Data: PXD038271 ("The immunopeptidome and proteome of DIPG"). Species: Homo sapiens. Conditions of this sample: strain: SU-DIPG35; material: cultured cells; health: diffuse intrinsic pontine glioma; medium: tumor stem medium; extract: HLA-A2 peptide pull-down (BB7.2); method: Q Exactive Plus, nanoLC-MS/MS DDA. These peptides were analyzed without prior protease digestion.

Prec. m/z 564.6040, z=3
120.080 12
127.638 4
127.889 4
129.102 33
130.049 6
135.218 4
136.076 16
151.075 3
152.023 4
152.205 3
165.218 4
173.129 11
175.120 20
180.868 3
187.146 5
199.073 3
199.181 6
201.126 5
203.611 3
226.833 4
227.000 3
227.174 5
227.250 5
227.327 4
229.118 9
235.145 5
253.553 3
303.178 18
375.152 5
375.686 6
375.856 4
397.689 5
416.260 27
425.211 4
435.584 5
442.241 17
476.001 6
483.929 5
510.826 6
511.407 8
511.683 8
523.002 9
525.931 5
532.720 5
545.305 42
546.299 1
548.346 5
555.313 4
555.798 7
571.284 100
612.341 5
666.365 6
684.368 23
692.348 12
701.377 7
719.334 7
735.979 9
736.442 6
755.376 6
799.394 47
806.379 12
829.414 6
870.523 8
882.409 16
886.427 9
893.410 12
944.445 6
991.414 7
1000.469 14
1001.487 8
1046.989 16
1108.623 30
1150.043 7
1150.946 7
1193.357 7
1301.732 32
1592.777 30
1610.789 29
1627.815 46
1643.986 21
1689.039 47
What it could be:
1. RIGDELDSNM[Oxidation]ELQR | 99%
Modified residues: oxidation on M10 | Theoretical neutral mass: 1690.7944 Da | Precursor mass error: -2.5 ppm | Share of listed intensity explained: 37% | Bond coverage: 10 of 13 | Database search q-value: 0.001 | Protein's organism: Homo sapiens | Precursor neutral mass: 1690.790 Da
What each peak is: 175.12 -> y1; 303.18 -> y2; 416.26 -> y3; 545.31 -> y4; 806.38 -> y6; 893.41 -> y7; 442.24 -> b4; 571.28 -> b5; 684.37 -> b6; 799.39 -> b7; 886.43 -> b8; 1000.47 -> b9; 829.41 -> y7-CH4SO; 944.45 -> y8-CH4SO; 991.41 -> y8-NH3; 425.21 -> b4-NH3